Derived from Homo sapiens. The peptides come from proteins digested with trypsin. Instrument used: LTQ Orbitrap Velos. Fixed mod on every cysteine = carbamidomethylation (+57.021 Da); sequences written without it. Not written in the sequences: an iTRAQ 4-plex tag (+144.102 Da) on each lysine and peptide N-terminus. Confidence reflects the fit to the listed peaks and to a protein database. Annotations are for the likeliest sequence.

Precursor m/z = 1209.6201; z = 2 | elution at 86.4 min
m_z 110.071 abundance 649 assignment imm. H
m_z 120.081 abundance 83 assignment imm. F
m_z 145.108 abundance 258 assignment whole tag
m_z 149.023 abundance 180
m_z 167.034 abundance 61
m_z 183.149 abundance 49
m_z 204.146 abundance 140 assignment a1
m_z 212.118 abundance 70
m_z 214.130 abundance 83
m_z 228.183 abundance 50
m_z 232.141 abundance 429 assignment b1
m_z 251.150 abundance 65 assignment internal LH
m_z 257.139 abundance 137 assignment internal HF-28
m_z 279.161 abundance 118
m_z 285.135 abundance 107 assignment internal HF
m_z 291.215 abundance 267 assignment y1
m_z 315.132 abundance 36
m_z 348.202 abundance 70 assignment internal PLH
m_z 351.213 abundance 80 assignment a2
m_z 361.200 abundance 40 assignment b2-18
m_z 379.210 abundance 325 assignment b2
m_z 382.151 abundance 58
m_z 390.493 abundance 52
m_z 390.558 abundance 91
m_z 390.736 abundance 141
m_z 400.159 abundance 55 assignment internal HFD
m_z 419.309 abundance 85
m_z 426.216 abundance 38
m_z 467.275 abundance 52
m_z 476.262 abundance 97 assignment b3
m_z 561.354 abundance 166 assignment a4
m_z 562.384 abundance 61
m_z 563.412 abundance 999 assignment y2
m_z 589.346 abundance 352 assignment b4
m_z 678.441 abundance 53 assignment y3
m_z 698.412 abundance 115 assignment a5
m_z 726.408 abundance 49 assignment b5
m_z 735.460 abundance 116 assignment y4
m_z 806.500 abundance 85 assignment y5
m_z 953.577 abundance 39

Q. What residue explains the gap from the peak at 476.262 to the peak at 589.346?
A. It works out to 113.084, which fits leucine or isoleucine (L/I) (residue mass 113.084).

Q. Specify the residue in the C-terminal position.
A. That is lysine (K).

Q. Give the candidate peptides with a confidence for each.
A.
#1 SFPLHFDENSFFAGDKK (0.99)

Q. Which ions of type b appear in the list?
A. b1, b2, b3, b4 and b5.

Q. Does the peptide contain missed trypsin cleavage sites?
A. 1 missed: after K16.

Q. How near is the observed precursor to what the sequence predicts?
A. Since the calculated m/z is 1209.6263, the error works out to -5.2 ppm.